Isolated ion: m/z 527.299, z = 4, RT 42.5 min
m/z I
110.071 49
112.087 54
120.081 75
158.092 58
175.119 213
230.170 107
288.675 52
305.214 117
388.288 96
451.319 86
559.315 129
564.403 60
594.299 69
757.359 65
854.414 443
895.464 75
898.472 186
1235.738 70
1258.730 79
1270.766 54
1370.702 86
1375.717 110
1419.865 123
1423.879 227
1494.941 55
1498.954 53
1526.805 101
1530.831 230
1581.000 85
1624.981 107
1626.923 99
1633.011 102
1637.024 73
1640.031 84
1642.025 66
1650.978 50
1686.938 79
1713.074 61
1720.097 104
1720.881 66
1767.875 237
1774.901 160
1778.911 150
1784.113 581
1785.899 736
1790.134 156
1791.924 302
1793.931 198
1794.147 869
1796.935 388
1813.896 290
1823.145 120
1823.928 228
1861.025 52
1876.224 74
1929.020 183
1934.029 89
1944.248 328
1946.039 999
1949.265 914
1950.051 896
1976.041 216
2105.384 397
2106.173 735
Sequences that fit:
#1 [+304.2071]-DRPFK[+304.2071]PYNFSAR: 0.90
Monoisotopic mass: 2105.1667 Da
Share of listed intensity explained: 19%
Backbone bonds with an ion: 8 of 11
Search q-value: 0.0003
Observed mass: 2105.167 Da
Residues whose order the peaks leave open: P3-K5, F9-S10
Marked peaks: 175.12 y1, 594.30 y5, 757.36 y6, 854.41 y7, 1530.83 y10, 1686.94 y11, 288.68 b2^2, 1626.92 b8, 1861.03 b10, 158.09 y1-NH3, 559.32 b2-NH3, 1235.74 b5-NH3, 2106.17 parent, 112.09 imm R-NH3, 120.08 imm F, 305.21 whole tag

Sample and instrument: Material from Rattus norvegicus was analysed. The sample: material: hippocampus; time: young adult (8 weeks old at start); tmt mix: ethanol gavage and water gavage rats; fraction: 15. Digestion was done with trypsin. Measurements were performed with Q Exactive HF as the instrument.